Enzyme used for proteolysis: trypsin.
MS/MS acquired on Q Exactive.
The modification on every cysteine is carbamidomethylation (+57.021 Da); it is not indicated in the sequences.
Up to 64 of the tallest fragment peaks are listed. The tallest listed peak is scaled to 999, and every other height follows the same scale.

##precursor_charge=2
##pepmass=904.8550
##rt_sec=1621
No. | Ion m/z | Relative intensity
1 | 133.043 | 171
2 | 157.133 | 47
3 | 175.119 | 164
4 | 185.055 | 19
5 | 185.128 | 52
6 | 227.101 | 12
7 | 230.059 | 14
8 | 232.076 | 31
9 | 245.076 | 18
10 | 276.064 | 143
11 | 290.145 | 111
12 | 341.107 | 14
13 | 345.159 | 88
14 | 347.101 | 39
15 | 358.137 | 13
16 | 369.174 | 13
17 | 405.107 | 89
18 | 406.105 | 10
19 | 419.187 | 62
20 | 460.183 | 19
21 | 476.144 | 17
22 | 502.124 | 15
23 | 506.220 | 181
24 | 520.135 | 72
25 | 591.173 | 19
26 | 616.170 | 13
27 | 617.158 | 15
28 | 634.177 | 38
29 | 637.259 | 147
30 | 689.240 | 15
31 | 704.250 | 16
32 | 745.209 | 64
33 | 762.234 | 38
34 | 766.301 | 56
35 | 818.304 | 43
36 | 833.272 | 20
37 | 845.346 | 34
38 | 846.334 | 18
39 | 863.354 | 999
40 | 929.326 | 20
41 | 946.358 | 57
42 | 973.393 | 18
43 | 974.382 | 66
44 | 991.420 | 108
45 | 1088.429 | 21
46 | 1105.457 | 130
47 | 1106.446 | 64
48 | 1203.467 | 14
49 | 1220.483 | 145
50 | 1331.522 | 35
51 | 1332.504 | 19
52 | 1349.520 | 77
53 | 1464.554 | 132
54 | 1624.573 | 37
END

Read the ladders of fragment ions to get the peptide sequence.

The precursor, m/z 904.8550 with charge state 2+, has neutral mass 1807.695 Da.

y ladder as read from the C-terminus, with water plus a proton (19.018) as the base:
y1 175.119: +156.101 = R
y2 290.145: +115.026 = D
y3 419.187: +129.042 = E
y4 506.220: +87.033 = S
y5 637.259: +131.039 = M
y6 766.301: +129.042 = E
y7 863.354: +97.053 = P
y8 991.420: +128.066 = Q
y9 1105.457: +114.037 = N
y10 1220.483: +115.026 = D
y11 1349.520: +129.037 = E
y12 1464.554: +115.034 = D
y13 1624.573: +160.019 = C(+57.02)
Remaining mass between the last y ion and MH+: 184.13 = possibly A + L/I (order not shown)

For the b series, read from the N-terminus and start from a proton (1.007):
b2 185.128: +184.121 = possibly A + L/I (order not shown)
b3 345.159: +160.031 = C(+57.02)
b4 460.183: +115.024 = D
b6 704.250: +244.067 = possibly D + E (order not shown)
b7 818.304: +114.054 = N
b8 946.358: +128.054 = Q

From these steps alone: [gap 184.121]CDEDNQPEMSEDR.

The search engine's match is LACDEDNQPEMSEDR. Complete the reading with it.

LA accounts for the 184.121 gap (calc. 184.121).
Whole peptide: calculated 1807.699 Da, measured 1807.695.

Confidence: firm, 99%
Peak identities: 863.354 y7; 506.220 y4; 133.043 imm C(cam); 175.119 y1; 637.259 y5; 1220.483 y10; 276.064 int. CD; 1464.554 y12; 1105.457 y9; 290.145 y2; 991.420 y8; 405.107 int. CDE; 345.159 b3; 1349.520 y11; 520.135 int. CDED; 974.382 y8-NH3; 419.187 y3; 946.358 b8; 766.301 y6; 185.128 b2; 157.133 a2; 818.304 b7; 347.101 int. ACD; 1624.573 y13; 1331.522 y11-H2O; 845.346 y7-H2O; 232.076 int. AC; 1088.429 y9-NH3; 929.326 b8-NH3; 1332.504 y11-NH3; 460.183 b4; 973.393 y8-H2O; 846.334 y7-NH3; 245.076 int. DE; 476.144 int. ACDE; 704.250 b6; 689.240 int. PEMSED; 1203.467 y10-NH3; 358.137 int. DNQ; 227.101 int. PE